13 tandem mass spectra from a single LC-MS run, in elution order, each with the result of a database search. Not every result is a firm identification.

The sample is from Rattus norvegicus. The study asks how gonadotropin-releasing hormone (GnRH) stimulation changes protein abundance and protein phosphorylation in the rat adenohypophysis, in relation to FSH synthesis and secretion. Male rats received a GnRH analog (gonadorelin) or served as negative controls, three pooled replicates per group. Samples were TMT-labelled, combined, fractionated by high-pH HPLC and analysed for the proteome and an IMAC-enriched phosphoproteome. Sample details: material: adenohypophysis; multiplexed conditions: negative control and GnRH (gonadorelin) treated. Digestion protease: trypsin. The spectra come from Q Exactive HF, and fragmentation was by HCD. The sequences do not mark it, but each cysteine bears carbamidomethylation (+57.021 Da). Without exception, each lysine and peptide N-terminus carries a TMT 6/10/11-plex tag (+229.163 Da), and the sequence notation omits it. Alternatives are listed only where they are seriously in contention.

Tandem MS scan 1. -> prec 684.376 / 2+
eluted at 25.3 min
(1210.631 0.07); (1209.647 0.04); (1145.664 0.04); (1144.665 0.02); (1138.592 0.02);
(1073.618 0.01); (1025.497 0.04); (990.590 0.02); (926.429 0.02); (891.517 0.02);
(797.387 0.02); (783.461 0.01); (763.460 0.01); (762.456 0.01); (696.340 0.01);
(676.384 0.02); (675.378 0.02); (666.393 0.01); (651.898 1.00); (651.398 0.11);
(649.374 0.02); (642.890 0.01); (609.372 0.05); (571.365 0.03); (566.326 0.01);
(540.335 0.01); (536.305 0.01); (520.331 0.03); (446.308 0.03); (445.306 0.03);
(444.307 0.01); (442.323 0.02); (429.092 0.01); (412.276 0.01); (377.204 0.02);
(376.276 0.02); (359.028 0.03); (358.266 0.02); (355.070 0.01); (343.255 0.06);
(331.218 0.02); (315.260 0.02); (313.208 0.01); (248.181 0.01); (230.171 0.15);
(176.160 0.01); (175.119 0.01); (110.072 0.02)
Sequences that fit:
1. IVETCCK	0.90
Modifications: only the fixed ones
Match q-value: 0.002
Peptide ends: one end was not made by the enzyme
Fragment assignments: 230.171: cleaved tag; 315.260: a1; 343.255: b1; 358.266: y1-H2O; 376.276: y1; 442.323: b2; 536.305: y2; 571.365: b3; 696.340: y3; 797.387: y4; 926.429: y5; 1025.497: y6

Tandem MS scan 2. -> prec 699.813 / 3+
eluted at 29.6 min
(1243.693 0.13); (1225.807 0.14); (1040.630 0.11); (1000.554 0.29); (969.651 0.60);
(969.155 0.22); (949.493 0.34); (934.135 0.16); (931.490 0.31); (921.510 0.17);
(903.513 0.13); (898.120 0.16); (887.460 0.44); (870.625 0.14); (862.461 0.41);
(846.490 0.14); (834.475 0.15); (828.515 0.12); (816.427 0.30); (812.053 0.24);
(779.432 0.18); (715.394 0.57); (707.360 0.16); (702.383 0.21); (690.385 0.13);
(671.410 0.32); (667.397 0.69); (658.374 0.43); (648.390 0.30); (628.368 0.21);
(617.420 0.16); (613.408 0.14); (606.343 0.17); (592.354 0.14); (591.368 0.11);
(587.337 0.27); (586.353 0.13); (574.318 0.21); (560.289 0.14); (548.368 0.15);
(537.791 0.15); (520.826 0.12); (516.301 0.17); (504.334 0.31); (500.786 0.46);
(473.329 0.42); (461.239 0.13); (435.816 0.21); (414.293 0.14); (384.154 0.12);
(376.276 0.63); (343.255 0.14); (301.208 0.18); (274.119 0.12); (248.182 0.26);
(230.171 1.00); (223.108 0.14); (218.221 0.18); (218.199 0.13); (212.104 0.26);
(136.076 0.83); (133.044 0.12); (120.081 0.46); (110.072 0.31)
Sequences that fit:
1. ALVKPQAVKPK via the M+2 peak	0.99
Modifications: only the fixed ones
Fragment assignments: 230.171: cleaved tag; 301.208: b1; 376.276: y1; 414.293: b2; 435.816: b4++; 473.329: y2; 548.368: b6++; 613.408: y7++; 812.053: b9++; 870.625: b4; 898.120: y10++; 1225.807: y7

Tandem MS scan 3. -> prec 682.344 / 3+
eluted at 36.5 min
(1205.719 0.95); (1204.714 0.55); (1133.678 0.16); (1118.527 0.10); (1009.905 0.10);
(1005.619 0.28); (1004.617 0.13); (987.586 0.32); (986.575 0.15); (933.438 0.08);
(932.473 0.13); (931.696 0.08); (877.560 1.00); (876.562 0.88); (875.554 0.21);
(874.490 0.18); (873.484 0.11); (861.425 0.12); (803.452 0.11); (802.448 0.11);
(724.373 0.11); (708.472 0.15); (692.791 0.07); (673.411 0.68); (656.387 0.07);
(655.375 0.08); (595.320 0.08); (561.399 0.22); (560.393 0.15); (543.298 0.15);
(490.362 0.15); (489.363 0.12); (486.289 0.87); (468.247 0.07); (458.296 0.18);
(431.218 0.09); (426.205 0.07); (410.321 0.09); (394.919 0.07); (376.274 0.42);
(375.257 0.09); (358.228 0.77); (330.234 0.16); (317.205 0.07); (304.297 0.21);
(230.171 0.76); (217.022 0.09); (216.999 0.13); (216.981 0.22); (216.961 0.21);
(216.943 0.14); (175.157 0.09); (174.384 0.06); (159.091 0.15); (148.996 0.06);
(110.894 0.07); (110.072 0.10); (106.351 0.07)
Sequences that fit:
1. SPEPGQTWAHEVFSSR via the M+1 peak	0.80
Fragment assignments: 110.072: immonium H; 159.091: immonium W; 230.171: cleaved tag; 317.205: b1; 431.218: y7++; 543.298: b3; 595.320: y5; 724.373: y6; 861.425: y7; 932.473: y8; 1118.527: y9

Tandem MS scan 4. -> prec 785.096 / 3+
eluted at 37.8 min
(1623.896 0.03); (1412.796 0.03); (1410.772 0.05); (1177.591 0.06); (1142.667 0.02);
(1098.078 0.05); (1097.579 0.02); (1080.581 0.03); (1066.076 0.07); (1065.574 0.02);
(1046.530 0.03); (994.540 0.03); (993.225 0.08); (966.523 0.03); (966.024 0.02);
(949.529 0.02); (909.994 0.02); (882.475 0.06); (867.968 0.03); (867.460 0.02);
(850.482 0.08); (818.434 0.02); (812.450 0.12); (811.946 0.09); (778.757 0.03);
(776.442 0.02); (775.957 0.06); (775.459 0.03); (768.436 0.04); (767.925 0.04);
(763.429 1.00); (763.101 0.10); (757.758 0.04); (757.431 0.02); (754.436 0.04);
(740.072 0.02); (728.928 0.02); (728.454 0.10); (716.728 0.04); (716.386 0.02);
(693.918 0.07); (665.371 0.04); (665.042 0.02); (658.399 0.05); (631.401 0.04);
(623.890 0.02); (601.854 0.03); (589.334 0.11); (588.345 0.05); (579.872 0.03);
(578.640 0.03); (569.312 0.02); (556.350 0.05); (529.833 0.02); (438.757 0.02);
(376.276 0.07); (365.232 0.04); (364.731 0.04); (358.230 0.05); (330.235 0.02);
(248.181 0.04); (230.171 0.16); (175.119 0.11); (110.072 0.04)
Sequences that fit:
1. QLM[+15.9949]AEKPQFTDVVSER via the M+1 peak	0.70
Fragment assignments: 175.119: y1; 230.171: cleaved tag; 330.235: a1; 358.230: b1; 588.345: b6++; 589.334: y5; 754.436: b5-CH4SO; 763.429: precursor-CH4SO+++; 767.925: y11++; 778.757: precursor-H2O+++; 818.434: b5; 867.968: y13++; 882.475: b11++; 1080.581: b15-H2O++; 1177.591: y10

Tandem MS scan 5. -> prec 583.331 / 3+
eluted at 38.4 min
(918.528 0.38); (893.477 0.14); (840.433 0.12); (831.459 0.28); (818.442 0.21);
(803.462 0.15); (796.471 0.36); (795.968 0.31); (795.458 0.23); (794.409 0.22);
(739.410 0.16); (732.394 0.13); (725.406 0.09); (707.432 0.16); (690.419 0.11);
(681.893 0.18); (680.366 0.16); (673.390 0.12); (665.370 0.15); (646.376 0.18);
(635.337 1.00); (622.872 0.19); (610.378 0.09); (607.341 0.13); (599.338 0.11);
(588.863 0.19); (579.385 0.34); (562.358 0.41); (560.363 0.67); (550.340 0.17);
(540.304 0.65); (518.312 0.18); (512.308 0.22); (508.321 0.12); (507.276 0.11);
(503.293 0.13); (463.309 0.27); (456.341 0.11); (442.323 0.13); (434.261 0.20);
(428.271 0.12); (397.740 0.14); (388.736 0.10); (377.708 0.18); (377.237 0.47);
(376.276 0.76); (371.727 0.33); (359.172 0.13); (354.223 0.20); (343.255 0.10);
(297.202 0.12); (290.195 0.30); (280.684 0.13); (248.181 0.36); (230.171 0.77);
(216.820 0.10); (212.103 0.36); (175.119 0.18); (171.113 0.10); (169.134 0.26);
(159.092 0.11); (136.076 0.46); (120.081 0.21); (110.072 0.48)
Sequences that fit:
1. ILHNSLDDSFK via the M+1 peak	0.98
Modifications: only the fixed ones
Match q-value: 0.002
Fragment assignments: 110.072: immonium H; 120.081: immonium F; 230.171: cleaved tag; 297.202: b3++; 343.255: b1; 354.223: b4++; 376.276: y1; 388.736: b5-H2O++; 397.740: b5++; 456.341: b2; 610.378: y3; 690.419: b4-NH3; 725.406: y4; 840.433: y5

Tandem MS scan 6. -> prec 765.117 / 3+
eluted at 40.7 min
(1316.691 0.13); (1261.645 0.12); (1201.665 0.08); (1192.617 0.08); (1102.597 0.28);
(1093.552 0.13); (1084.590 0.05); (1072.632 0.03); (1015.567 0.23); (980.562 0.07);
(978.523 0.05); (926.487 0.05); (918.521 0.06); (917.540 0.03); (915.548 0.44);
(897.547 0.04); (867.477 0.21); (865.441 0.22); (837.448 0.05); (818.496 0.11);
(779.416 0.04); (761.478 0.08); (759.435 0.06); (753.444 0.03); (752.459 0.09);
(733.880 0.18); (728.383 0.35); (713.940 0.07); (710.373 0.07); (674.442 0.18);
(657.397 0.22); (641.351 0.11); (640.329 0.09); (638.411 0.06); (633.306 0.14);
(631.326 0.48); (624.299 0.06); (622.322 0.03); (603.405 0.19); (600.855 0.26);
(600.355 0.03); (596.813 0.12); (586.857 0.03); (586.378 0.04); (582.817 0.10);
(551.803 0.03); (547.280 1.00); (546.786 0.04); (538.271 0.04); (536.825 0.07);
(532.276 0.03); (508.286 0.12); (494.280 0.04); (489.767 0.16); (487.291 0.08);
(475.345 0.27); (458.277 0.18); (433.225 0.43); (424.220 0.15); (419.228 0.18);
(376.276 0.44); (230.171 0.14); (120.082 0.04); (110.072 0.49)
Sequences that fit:
1. DKEAAVQLIN[+0.9840]NYVK	0.70
2. DKEAAVQLINN[+0.9840]YVK	0.30
Fragment assignments (first sequence): 230.171: cleaved tag; 376.276: y1; 475.345: y2; 487.291: b5++; 536.825: b6++; 600.855: b7++; 638.411: y3; 657.397: b8++; 713.940: b9++; 752.459: y4; 867.477: y5; 980.562: y6

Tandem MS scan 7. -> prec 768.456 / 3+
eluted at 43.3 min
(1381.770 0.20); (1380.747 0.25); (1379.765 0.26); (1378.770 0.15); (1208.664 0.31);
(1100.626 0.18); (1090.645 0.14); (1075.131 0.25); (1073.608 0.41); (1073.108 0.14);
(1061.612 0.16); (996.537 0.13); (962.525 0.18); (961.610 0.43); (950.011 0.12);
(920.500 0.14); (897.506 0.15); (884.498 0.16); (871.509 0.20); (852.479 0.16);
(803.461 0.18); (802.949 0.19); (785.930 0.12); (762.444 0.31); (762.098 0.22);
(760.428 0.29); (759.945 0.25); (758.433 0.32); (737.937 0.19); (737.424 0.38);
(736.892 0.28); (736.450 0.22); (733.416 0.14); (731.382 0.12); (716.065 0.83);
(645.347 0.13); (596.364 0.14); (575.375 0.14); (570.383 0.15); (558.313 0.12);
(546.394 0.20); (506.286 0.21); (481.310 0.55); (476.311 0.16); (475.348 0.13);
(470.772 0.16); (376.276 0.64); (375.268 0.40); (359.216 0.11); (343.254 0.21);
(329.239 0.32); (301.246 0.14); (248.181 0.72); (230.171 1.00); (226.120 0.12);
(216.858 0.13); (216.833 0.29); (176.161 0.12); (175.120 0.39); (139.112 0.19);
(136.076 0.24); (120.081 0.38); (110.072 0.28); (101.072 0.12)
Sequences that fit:
1. EAQSLISAAIEP[+15.9949]DKK	0.75
Fragment assignments: 101.072: immonium Q; 230.171: cleaved tag; 359.216: b1; 376.276: y1; 481.310: y4++; 558.313: b3; 645.347: b4; 758.433: b5; 762.444: precursor-H2O+++; 871.509: b6; 961.610: y4; 1073.608: y5-NH3; 1090.645: y5; 1100.626: b9

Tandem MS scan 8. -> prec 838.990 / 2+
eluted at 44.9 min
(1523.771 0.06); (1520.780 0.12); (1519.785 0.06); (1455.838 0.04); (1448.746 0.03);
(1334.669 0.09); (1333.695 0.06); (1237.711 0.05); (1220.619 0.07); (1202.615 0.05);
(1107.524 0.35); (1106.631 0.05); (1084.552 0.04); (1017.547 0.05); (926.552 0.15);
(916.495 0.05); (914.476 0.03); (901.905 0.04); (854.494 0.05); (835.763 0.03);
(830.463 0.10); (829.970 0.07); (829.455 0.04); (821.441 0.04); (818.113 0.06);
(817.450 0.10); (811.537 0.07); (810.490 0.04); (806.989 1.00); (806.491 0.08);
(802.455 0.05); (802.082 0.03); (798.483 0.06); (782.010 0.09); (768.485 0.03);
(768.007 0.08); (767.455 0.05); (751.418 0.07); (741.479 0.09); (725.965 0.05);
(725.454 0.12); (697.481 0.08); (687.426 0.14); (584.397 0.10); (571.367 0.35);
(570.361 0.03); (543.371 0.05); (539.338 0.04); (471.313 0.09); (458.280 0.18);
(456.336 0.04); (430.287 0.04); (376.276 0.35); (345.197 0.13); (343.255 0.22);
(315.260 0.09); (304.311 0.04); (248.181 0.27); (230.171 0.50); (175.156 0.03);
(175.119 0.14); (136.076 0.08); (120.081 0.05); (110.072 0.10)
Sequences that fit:
1. IQLINN[+0.9840]M[+15.9949]LDK	0.95
Modifications: deamidation on N6 and oxidation on M7
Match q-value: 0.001
Fragment assignments: 230.171: cleaved tag; 315.260: a1; 343.255: b1; 376.276: y1; 471.313: b2; 584.397: b3; 687.426: y4-CH4SO; 697.481: b4; 751.418: y4; 802.455: y5-CH4SO; 806.989: precursor-CH4SO++; 916.495: y6-CH4SO; 926.552: b6

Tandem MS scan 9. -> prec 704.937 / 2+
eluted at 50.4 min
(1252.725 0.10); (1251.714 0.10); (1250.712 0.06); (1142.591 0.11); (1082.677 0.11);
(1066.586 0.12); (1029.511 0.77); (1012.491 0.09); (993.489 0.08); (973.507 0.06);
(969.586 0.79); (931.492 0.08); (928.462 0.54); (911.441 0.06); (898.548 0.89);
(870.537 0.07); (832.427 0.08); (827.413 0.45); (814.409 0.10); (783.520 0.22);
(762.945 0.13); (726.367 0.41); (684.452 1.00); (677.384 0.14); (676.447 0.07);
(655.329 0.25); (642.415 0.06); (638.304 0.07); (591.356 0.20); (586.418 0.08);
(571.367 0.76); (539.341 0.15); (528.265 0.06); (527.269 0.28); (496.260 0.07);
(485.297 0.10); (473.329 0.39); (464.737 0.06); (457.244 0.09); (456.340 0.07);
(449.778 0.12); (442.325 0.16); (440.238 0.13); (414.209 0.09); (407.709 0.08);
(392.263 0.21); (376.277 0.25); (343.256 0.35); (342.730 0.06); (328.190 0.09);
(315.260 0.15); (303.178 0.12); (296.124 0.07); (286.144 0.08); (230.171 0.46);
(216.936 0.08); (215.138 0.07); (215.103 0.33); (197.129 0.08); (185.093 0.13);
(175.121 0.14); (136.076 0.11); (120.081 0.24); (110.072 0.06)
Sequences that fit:
1. ILWLDYK	0.50
Fragment assignments: 136.076: immonium Y; 230.171: cleaved tag; 315.260: a1; 343.256: b1; 376.277: y1; 456.340: b2; 539.341: y2; 642.415: b3; 870.537: b5

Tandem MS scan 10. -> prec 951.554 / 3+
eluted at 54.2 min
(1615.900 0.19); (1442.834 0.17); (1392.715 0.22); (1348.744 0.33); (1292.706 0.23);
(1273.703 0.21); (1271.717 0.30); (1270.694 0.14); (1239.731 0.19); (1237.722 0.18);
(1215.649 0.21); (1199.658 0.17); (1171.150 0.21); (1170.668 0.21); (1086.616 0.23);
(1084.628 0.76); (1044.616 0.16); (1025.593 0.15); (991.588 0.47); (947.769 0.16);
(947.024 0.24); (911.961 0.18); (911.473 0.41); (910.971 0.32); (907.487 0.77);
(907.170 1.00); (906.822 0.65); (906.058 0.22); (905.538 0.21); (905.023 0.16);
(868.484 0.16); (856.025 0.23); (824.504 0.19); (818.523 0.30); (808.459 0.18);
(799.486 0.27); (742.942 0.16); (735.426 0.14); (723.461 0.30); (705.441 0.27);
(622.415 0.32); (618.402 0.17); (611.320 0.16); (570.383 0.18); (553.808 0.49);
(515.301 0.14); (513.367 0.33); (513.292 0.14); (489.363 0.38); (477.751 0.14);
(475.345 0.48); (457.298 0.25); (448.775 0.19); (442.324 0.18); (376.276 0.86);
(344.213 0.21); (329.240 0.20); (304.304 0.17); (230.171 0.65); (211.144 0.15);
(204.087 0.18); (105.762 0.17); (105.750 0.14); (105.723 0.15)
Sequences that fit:
1. VIAPTNAEVLPILPEPESLELK, carrying a sodium ion in place of a proton (+21.982 Da) at an undetermined site	0.90
Fragment assignments: 230.171: cleaved tag; 329.240: b1; 376.276: y1; 442.324: b2; 489.363: y2; 513.367: b3; 618.402: y3; 808.459: y12++; 818.523: y5; 905.538: y14-H2O++; 1025.593: b8; 1044.616: y7; 1170.668: y19++; 1237.722: b10; 1292.706: y9; 1615.900: y12

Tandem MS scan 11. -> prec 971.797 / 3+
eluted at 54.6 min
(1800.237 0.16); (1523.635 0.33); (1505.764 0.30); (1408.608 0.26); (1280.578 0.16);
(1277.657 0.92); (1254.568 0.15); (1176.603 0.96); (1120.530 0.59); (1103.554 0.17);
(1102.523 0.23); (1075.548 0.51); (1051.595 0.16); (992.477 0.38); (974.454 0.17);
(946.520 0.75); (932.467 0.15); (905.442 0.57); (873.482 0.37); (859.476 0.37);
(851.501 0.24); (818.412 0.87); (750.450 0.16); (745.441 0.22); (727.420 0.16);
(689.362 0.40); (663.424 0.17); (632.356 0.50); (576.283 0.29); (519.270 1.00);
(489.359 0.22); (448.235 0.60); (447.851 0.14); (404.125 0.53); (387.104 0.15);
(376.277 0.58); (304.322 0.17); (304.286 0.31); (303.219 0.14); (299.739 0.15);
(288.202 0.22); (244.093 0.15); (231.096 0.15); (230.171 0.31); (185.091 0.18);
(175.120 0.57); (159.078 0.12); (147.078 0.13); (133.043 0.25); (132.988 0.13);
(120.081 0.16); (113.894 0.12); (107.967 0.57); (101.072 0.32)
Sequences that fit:
1. WCLESSQCQDLTTESNLLACIR	0.99
Modifications: only the fixed ones
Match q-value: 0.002
Peptide ends: one end was not made by the enzyme
Fragment assignments: 101.072: immonium Q; 133.043: immonium C(cam); 175.120: y1; 230.171: cleaved tag; 231.096: internal TE; 244.093: internal QD; 288.202: y2; 404.125: internal CQD; 448.235: y3; 519.270: y4; 576.283: b2; 632.356: y5; 689.362: b3; 745.441: y6; 818.412: b4; 859.476: y7; 905.442: b5; 946.520: y8; 974.454: b6-H2O; 992.477: b6; 1075.548: y9; 1102.523: b7-H2O; 1120.530: b7; 1176.603: y10; 1277.657: y11; 1280.578: b8; 1408.608: b9; 1505.764: y13; 1523.635: b10

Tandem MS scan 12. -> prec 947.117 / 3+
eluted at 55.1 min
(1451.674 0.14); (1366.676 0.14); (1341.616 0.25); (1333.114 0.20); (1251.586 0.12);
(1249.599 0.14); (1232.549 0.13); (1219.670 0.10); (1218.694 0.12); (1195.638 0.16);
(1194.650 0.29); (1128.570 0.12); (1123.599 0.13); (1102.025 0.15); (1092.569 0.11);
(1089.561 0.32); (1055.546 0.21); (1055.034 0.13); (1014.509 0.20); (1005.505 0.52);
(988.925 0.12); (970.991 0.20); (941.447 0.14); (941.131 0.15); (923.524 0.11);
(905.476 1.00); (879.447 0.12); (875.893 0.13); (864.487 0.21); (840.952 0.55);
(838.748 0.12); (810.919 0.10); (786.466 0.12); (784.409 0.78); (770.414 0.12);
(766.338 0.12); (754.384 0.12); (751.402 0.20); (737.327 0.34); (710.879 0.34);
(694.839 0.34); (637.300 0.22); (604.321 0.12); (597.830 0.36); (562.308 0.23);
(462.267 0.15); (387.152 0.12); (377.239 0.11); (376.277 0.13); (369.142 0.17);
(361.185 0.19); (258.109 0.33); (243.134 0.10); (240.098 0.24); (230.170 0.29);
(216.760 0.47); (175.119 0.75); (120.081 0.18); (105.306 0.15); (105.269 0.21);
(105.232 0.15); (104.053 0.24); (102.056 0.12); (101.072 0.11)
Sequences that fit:
1. FCTLLGGTTADAMCPILEFEADR, carrying a sodium ion in place of a proton (+21.982 Da) at an undetermined site	0.40
Fragment assignments: 102.056: immonium E; 104.053: immonium M; 120.081: immonium F; 175.119: y1; 230.170: cleaved tag; 361.185: y3; 377.239: b1; 637.300: y5; 751.402: b4; 766.338: y6; 864.487: b5; 941.447: precursor-NH3+++; 1089.561: y9; 1249.599: y10; 1451.674: y12

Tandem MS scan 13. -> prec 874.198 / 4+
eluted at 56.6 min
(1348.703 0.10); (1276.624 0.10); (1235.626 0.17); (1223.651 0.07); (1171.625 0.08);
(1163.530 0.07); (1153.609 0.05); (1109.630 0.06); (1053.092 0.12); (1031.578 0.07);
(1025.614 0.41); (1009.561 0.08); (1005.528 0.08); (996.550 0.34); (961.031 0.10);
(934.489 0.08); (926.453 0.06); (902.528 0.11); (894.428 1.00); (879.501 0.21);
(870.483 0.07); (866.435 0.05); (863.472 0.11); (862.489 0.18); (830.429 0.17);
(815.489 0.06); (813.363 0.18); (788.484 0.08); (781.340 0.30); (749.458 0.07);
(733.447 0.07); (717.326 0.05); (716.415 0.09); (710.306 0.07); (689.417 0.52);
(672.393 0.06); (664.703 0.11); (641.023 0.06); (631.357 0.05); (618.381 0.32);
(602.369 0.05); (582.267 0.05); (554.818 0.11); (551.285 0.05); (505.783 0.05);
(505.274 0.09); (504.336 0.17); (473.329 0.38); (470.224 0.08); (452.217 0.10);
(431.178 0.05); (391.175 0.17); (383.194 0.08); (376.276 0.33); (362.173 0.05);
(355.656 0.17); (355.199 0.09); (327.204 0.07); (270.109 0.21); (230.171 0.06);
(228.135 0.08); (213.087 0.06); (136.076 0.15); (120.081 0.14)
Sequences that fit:
1. GMM[+31.9898]EALPDGLSVEDILNVLGM[+15.9949]ENVANQK	0.45
2. GM[+31.9898]MEALPDGLSVEDILNVLGM[+15.9949]ENVANQK	0.45
Fragment assignments (first sequence): 230.171: cleaved tag; 270.109: internal PDG; 327.204: internal LNV; 376.276: y1; 383.194: internal LPDG; 431.178: internal SVED; 470.224: internal PDGLS; 504.336: y2; 618.381: y3; 672.393: y4-NH3; 689.417: y4; 710.306: b4; 781.340: b5; 788.484: y5; 866.435: a6; 894.428: b6; 902.528: y6; 1031.578: y7; 1163.530: b9; 1171.625: y9-CH4SO; 1235.626: y9; 1276.624: b10; 1348.703: y10